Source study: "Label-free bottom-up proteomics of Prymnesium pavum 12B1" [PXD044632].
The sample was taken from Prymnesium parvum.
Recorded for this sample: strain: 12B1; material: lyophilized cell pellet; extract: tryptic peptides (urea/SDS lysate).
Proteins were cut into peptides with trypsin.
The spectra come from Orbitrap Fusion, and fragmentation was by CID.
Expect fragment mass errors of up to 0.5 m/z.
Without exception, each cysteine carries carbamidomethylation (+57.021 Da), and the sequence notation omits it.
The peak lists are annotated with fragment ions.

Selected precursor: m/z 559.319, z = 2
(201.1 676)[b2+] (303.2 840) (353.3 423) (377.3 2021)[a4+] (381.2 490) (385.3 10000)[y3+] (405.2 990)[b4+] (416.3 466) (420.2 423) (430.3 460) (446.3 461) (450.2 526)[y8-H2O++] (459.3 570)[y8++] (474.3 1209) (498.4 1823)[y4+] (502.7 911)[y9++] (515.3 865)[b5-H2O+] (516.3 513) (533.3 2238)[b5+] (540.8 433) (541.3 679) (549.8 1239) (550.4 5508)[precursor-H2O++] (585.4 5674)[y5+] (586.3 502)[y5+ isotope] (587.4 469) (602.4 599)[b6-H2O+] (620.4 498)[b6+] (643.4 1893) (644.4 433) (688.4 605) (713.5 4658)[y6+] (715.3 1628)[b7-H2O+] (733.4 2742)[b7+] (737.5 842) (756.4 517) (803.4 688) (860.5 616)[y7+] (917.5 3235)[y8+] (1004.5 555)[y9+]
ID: LSGFQSLPLR
P(correct): 99%
Also possible: n/a
Modified residues: none | Elemental formula: C51H84N14O14 | Intensity explained: 78% | Backbone bonds with an ion: 7 of 9 | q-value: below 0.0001 | From protein: Uncharacterized protein (AB1Y20_011097, A0AB34INB8) | Position in protein: 241-250